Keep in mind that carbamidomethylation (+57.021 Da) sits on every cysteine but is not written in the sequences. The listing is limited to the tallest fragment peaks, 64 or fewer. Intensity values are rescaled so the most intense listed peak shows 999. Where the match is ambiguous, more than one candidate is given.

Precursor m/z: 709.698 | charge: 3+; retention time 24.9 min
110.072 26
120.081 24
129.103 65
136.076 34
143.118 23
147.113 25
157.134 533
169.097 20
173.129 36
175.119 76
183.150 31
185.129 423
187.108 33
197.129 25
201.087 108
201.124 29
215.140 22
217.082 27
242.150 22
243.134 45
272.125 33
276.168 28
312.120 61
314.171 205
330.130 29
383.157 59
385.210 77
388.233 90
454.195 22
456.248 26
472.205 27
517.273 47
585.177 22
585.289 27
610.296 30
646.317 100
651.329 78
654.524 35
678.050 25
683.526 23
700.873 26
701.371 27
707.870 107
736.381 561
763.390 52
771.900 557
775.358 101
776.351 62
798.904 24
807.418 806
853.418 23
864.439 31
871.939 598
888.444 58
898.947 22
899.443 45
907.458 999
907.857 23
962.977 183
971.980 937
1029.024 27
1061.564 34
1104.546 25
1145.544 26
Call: ALEAEAAGLREQLEEEAAAR
Confidence in the match: 0.99
PTMs: none
Molecular formula: C88H147N27O34
Intensity explained: 88%
Bond coverage: 15 of 19
Order taken from the database: A1-L2, E11-Q12
Assignments: y17 2+ 907.458, y18 2+ 971.980, y15 2+ 807.418, y16 2+ 871.939, y13 2+ 736.381, y14 2+ 771.900, a2 157.134, b2 185.129, b3 314.171, y18-H2O 2+ 962.977, EA internal 201.087, y12 2+ 707.870, y7 775.358, y6 646.317, y4 388.233, y11 2+ 651.329, b4 385.210, y1 175.119, EAE-H2O internal 312.120, y8 888.444, y14-NH3 2+ 763.390, y5 517.273, y17-NH3 2+ 13C 899.443, LE internal 243.134, AEA internal 272.125, EAE internal 330.130, b6 585.289, y10 1145.544, y15-NH3 2+ 798.904, y17-NH3 2+ 898.947, LE-CO internal 215.140, QL internal 242.150

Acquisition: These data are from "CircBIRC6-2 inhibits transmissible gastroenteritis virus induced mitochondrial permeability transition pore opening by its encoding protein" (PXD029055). Taxonomy: Sus scrofa domesticus. The peptides come from proteins digested with trypsin. MS/MS on Orbitrap Fusion Lumos, fragmentation by HCD.